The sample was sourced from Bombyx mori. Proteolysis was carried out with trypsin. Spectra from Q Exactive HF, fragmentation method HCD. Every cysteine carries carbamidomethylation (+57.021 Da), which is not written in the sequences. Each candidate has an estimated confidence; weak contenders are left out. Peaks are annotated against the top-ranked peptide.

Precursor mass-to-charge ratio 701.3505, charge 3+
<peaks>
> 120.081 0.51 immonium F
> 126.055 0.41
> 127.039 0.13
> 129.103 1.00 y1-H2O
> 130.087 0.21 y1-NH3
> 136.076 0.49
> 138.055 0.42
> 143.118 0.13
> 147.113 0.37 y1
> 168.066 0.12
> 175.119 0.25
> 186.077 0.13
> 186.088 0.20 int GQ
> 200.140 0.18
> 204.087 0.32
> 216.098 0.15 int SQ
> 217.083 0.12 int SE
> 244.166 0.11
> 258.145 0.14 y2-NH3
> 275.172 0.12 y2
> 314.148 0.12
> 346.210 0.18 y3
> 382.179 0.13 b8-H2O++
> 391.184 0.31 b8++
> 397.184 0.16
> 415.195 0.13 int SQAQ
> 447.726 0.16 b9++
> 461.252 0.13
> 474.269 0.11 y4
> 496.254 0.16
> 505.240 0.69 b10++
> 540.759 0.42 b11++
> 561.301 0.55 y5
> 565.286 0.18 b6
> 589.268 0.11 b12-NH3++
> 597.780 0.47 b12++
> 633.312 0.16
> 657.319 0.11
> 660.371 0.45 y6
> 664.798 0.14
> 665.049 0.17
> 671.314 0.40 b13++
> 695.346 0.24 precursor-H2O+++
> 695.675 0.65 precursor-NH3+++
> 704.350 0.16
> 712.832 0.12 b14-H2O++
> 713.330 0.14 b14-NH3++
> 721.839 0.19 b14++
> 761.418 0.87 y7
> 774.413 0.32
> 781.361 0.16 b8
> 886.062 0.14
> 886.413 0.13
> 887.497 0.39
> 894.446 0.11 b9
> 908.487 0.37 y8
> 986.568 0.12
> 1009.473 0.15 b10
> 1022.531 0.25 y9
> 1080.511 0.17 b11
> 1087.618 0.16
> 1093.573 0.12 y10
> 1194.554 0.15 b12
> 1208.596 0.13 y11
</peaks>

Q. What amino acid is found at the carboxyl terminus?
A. It is lysine (K).

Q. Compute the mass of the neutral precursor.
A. Computed: 2101.030 Da. Method: (m/z − 1.00728) × 3.

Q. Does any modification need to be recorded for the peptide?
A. No, none.

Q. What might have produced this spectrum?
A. KGGQGHSELDANFTVSQAQK [99%]

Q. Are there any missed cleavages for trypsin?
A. 1: after K1.